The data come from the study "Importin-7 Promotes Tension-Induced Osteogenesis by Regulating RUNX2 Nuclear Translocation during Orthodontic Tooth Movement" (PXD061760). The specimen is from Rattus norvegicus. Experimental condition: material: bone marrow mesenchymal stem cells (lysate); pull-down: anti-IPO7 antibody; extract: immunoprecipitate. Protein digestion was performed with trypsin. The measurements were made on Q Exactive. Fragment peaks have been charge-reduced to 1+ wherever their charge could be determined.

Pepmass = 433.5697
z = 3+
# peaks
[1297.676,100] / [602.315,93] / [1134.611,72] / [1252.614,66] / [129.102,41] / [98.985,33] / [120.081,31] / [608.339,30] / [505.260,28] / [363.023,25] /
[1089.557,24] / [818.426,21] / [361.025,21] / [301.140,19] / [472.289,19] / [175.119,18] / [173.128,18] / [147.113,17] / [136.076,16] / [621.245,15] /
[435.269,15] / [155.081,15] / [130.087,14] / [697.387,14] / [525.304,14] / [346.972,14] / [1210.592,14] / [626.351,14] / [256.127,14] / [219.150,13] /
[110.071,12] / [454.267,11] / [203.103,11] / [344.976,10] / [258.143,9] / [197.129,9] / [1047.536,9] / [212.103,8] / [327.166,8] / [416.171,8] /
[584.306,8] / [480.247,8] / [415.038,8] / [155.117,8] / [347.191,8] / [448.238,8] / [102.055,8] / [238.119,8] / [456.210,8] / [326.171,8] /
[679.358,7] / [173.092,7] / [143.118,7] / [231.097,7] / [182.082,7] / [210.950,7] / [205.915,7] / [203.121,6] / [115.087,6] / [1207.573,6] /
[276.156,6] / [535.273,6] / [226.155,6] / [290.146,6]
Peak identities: 147.11 (y1) | 276.16 (y2) | 347.19 (y3) | 448.24 (y4) | 505.26 (y5) | 602.32 (y6) | 226.16 (b2) | 454.27 (b4) | 525.30 (b5) | 626.35 (b6) | 697.39 (b7) | 129.10 (y1-18) | 130.09 (y1-17) | 258.14 (y2-18) | 584.31 (y6-18) | 608.34 (b6-18) | 238.12 (int(PGT-18)) | 256.13 (int(PGT)) | 326.17 (int(PVE)) | 327.17 (int(TAPG)) | 456.21 (int(PGTAE)) | 102.06 (E immonium)
Potential peptides:
1. KPVEATAPGTAEK (99%)
Mods: none
Formula: C56H95N15O20
Calculated mass: 1297.6878 Da
Precursor mass error: -0.4 ppm
Intensity explained: 34%
Bonds covered: 10 of 12
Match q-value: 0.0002
Protein's organism: Rattus norvegicus
Observed mass: 1297.687 Da
Order taken from the database: K1-P2, V3-E4